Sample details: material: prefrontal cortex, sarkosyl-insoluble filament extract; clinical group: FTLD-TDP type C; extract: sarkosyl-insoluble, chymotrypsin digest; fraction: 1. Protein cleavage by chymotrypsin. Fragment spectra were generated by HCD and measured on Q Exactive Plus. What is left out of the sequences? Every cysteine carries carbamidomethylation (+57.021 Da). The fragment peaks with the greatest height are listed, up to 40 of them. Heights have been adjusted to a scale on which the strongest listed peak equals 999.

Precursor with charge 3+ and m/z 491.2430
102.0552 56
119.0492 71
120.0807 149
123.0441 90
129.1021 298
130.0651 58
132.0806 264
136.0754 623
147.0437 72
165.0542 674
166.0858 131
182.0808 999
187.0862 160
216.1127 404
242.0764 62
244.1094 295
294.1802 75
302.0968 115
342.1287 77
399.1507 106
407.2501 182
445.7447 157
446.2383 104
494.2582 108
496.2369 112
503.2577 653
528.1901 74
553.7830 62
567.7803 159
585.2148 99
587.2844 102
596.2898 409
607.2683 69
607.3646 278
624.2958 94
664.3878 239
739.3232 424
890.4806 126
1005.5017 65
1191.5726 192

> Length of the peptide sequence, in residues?
13 residues.

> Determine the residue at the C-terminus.
It is tyrosine (Y).

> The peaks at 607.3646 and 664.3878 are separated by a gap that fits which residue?
Measured gap 57.0232 versus residue mass 57.0215: a match to glycine (G).

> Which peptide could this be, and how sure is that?
RLHSLGPEDEGVY
How sure: 99%

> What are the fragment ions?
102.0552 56 E immonium
119.0492 71 n/a
120.0807 149 n/a
123.0441 90 n/a
129.1021 298 n/a
130.0651 58 n/a
132.0806 264 n/a
136.0754 623 Y immonium
147.0437 72 n/a
165.0542 674 n/a
166.0858 131 n/a
182.0808 999 y1
187.0862 160 n/a
216.1127 404 n/a
242.0764 62 n/a
244.1094 295 n/a
294.1802 75 n/a
302.0968 115 internal DEG
342.1287 77 internal PED
399.1507 106 internal GPED
407.2501 182 b3
445.7447 157 b8(2+)
446.2383 104 n/a
494.2582 108 n/a
496.2369 112 n/a
503.2577 653 b9(2+)
528.1901 74 internal PEDEG
553.7830 62 n/a
567.7803 159 b10(2+)
585.2148 99 n/a
587.2844 102 b11-H2O(2+)
596.2898 409 b11(2+)
607.2683 69 n/a
607.3646 278 b5
624.2958 94 n/a
664.3878 239 b6
739.3232 424 n/a
890.4806 126 b8
1005.5017 65 b9
1191.5726 192 b11

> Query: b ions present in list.
b3, b5, b6, b8, b9, b10 and b11.

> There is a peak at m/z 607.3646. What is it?
Assignment for m/z 607.3646: b5, i.e. the first 5 residues (RLHSL), charge 1+.

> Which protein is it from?
Immunoglobulin superfamily member 8 (IGSF8, Q969P0), residues 530 to 542.

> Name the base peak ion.
The identity of the m/z 182.0808 peak is y1: the last residue (Y), charge 1+.